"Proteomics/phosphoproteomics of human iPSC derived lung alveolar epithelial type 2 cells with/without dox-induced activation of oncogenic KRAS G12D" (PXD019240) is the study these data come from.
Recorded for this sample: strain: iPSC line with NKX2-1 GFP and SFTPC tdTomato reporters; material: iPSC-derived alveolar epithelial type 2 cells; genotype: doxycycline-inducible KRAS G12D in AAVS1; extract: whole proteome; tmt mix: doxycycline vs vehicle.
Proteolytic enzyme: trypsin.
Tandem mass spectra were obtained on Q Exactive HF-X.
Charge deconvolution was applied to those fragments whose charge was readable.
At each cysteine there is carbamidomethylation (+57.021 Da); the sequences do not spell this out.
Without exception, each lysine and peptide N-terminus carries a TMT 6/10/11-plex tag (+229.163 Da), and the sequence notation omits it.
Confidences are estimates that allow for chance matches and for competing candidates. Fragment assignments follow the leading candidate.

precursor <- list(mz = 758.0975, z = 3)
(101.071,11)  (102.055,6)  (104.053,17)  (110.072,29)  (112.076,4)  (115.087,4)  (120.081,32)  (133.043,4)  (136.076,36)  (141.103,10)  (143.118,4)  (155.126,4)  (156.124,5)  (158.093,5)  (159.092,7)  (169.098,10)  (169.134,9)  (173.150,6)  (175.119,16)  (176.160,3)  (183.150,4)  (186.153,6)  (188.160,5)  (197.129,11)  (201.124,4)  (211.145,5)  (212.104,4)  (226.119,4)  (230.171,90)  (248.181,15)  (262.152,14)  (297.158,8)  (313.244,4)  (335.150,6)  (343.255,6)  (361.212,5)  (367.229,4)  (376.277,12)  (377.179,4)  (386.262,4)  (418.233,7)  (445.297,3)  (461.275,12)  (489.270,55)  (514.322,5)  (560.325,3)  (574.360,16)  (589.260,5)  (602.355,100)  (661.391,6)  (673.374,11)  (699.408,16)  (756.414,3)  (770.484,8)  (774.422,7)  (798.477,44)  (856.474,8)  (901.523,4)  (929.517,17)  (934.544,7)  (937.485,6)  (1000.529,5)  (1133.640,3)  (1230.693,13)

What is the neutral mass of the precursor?
M = (m/z − 1.00728) × 3 = 2271.271 Da.

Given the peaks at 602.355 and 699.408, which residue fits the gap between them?
Here the gap is 97.053, a match for proline (P) with its residue mass of 97.053.

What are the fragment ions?
- immonium Q, 101.071
- immonium M, 104.053
- whole tag, 230.171
- int. PAQ, 297.158
- b1, 361.212
- b2, 418.233
- a3, 461.275
- b3, 489.270
- int. SKD, 560.325
- a4, 574.360
- b4, 602.355
- b5, 699.408
- a6, 770.484
- b6, 798.477
- int. PAQSKD, 856.474
- a7, 901.523
- b7, 929.517
- y7, 934.544
- y9, 1133.640
- y10, 1230.693

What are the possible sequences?
MGAIPVMIPAQSKDGSIV
Estimated probability: 0.99

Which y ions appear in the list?
y7, y9 and y10.

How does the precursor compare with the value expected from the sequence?
The theoretical m/z is 758.0985, which gives an error of -1.3 ppm.